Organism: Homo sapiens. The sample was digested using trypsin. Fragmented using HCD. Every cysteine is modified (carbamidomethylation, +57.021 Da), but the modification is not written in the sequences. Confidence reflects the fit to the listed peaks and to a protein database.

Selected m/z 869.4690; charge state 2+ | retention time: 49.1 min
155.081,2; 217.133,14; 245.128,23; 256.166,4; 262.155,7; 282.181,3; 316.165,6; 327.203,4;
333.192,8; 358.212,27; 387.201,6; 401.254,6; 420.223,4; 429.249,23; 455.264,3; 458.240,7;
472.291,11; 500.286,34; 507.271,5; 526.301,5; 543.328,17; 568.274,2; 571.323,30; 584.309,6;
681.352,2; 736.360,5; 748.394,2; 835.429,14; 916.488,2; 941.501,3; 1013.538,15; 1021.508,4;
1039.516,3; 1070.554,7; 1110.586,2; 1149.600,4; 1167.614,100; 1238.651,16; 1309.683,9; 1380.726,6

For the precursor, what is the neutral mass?
1736.923 Da, where the mass equals 2 times (m/z − 1.00728).

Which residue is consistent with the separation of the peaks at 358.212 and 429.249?
A difference of 71.037 is observed; it matches alanine (A), residue mass 71.037.

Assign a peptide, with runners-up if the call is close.
PFLAAAPGPPASSAAVWK
Confidence: confident

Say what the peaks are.
155.081 int. PG, 217.133 a2+, 245.128 b2+, 256.166 int. LAA, 316.165 y2-NH3+, 327.203 int. LAAA, 333.192 y2+, 358.212 b3+, 401.254 a4+, 420.223 int. PGPPA, 429.249 b4+, 472.291 a5+, 500.286 b5+, 507.271 y10++, 543.328 a6+, 571.323 b6+, 584.309 y12++, 748.394 y7+, 916.488 y9+, 1013.538 y10+, 1070.554 y11+, 1149.600 y12-H2O+, 1167.614 y12+, 1238.651 y13+, 1309.683 y14+, 1380.726 y15+

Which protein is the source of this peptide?
Zinc finger protein 414 (ZNF414, Q96IQ9), residues 271 to 288.

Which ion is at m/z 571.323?
The signal at m/z 571.323 corresponds to b6+, namely the first 6 residues (PFLAAA), charge 1+.